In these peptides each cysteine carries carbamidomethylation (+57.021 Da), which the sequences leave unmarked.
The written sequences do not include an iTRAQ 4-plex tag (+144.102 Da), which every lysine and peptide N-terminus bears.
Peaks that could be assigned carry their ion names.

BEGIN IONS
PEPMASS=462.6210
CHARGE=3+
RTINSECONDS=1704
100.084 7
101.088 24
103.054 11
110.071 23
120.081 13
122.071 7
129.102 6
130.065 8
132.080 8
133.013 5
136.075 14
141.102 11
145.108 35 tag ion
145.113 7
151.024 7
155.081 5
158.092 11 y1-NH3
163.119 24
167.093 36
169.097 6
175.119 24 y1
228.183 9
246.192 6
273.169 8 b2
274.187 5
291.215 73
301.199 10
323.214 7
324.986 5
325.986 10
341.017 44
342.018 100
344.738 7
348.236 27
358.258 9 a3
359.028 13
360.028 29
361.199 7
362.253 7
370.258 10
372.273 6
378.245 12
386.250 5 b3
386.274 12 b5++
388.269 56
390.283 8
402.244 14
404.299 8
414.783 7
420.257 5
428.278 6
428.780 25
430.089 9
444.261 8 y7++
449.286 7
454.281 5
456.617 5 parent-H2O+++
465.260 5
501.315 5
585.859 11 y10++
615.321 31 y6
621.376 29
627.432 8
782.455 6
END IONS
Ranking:
#1 AGLLKPQTGGR, 90%
Mods: only the fixed ones; Molecular formula: C55[13C]6H108N18[15N]2O16; Monoisotopic mass: 1384.8394 Da; Error: +1.3 ppm; Intensity explained: 16%; Protein match: Vacuolar protein sorting-associated protein 33A (VPS33A, Q96AX1); Protein positions: 450-460; Organism: Homo sapiens; Neutral mass: 1384.841 Da; Residues whose order the peaks leave open: P6-G10

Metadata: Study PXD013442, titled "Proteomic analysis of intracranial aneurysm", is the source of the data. The biological material was derived from Homo sapiens. The sample: material: brain vessel tissue; groups in itraq mix: control and three intracranial aneurysm subgroups (pooled). Digest: trypsin. For these measurements the instrument was LTQ Orbitrap and fragmentation was done by HCD.